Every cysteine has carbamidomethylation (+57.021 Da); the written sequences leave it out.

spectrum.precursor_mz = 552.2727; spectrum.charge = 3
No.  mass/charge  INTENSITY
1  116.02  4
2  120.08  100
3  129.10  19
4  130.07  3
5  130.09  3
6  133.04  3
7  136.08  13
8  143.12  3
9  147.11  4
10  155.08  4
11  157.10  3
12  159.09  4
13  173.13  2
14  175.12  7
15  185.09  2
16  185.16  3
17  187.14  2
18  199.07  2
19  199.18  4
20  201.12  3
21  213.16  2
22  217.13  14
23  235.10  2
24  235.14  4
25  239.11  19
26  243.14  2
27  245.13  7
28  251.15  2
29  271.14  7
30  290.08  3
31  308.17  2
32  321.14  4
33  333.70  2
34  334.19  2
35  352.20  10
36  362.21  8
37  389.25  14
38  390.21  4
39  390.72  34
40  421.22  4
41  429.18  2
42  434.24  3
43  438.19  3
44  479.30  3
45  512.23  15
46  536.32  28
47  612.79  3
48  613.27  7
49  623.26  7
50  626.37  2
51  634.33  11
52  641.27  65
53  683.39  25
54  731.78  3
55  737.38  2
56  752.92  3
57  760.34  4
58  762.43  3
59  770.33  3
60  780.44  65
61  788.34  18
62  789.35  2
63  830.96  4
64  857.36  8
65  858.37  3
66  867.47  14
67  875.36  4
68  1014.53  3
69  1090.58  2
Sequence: HTICEFSPFFK[+114.0429]K (confidence 99%)
Modified residues: a diglycine remnant of ubiquitin on K11 | Molecular formula: C77H111N19O20S | Precursor mass error: -0.7 ppm | Backbone bonds with an ion: 10 of 11 | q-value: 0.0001 | Taxon: Mus musculus | Order not shown by the fragments: H1-T2
Labelled peaks:
imm F: 120.08
y1-H2O: 129.10
y1-NH3: 130.09
imm C(cam): 133.04
y1: 147.11
internal SP-CO: 157.10
internal SP: 185.09
internal PF-CO: 217.13
internal FS: 235.10
b2: 239.11
internal PF: 245.13
internal CE: 290.08
b5^2: 321.14
b3-H2O: 334.19
b3: 352.20
y2: 389.25
internal FK[+114.0429]: 390.21
y5^2: 390.72
b7-H2O^2: 429.18
y6^2: 434.24
b7^2: 438.19
b4: 512.23
y3: 536.32
a5: 613.27
b5-H2O: 623.26
internal PFFK[+114.0429]: 634.33
b5: 641.27
y4: 683.39
a6: 760.34
b6-H2O: 770.33
y5: 780.44
b6: 788.34
b7-H2O: 857.36
y6: 867.47
b7: 875.36

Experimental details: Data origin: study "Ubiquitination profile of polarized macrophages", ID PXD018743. Organism of origin: Mus musculus. Sample conditions: material: macrophages; treatment: vehicle (PBS); extract: K-ε-GG ubiquitin remnant peptide enrichment. Enzymatic digestion was performed using trypsin. Mass spectrometer: Q Exactive. Fragmentation method: HCD.